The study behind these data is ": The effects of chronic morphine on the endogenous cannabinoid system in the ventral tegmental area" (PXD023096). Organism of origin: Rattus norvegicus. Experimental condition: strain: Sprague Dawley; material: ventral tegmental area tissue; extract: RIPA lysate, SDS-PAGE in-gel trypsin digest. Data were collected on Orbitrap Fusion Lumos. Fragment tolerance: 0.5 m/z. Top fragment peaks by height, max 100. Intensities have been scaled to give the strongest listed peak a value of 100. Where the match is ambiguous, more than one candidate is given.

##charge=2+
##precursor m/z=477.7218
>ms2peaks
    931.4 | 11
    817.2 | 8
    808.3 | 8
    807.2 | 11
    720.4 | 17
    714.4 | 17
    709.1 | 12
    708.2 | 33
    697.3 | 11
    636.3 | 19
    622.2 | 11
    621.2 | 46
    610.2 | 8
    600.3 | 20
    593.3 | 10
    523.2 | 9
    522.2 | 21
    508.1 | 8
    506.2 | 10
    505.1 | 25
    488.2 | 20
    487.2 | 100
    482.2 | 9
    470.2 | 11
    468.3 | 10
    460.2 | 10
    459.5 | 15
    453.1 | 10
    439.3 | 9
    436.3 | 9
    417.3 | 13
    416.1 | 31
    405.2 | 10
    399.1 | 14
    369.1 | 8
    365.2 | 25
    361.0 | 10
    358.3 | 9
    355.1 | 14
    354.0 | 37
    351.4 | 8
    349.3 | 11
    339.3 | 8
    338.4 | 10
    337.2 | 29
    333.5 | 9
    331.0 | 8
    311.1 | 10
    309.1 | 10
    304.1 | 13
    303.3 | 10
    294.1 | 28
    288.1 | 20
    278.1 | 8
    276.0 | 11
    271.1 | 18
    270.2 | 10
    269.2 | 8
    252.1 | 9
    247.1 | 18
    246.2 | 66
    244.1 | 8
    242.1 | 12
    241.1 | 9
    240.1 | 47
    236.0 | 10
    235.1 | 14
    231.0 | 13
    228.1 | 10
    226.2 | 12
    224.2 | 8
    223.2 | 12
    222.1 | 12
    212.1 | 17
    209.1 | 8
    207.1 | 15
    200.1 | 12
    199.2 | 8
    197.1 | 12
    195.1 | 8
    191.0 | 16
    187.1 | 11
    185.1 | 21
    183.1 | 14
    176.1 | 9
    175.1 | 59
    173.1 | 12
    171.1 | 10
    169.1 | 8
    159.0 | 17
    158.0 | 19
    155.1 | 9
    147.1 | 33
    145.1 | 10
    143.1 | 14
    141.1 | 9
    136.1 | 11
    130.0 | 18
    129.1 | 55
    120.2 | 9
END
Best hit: QERAAT[Phospho]AK - high, 85%
PTMs: phosphorylation on T6; Chemical formula: C35H64N13O16P; Mass error: -4.3 ppm; Intensity explained: 12%; Species: Rattus norvegicus; Neutral mass: 953.429 Da
Peak identities: 129.1 -> y1-H2O; 147.1 -> y1; 200.1 -> y2-H2O; 240.1 -> b2-H2O; 369.1 -> b6 2+; 399.1 -> y3; 470.2 -> y4; 697.3 -> y6